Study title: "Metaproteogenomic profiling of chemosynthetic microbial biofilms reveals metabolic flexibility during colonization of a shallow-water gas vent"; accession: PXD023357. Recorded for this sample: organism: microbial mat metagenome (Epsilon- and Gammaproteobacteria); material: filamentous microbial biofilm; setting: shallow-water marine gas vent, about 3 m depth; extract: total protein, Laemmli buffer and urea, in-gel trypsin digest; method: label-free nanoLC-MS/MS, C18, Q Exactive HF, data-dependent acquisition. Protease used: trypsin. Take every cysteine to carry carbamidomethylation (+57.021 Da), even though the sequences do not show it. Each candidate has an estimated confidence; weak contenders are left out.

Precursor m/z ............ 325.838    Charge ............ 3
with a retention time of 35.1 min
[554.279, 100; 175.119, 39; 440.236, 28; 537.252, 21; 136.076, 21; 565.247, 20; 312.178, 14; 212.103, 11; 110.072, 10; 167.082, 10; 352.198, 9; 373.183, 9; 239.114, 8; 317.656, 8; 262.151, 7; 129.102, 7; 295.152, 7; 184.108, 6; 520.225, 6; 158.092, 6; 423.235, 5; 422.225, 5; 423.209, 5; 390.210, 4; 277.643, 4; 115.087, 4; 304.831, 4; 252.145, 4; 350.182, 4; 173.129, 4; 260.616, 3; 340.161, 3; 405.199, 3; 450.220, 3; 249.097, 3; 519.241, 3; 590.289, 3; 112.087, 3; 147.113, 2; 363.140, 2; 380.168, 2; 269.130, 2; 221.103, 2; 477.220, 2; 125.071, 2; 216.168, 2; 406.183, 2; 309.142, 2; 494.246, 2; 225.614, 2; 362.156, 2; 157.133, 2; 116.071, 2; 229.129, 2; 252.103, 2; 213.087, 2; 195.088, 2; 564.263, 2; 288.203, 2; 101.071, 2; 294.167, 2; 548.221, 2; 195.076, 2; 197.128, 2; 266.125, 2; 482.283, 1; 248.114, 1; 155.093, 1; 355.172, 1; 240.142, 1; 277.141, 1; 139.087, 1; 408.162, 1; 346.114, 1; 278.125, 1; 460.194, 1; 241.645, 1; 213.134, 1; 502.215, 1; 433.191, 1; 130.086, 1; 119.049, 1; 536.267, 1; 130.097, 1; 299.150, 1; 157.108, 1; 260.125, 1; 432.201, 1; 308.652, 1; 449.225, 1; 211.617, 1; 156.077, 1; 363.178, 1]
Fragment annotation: y1 +R (175.119); y2 +S (262.151); y3 +Q (390.210); y4(2+) +Y (277.141); b2 +TH (239.114); b3 +L (352.198); b4 +A (423.235); y1-H2O (157.108); y1-NH3 (158.092); y3-NH3 (373.183); b2-H2O (221.103); imm. Q (101.071); imm. H (110.072); imm. R-NH3 (112.087); imm. Y (136.076)
Potential peptides:
1. THLAYQSR | 0.98
Explained intensity: 26%; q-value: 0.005; Measured neutral mass: 974.492 Da; Stretches of unproven order: T1-H2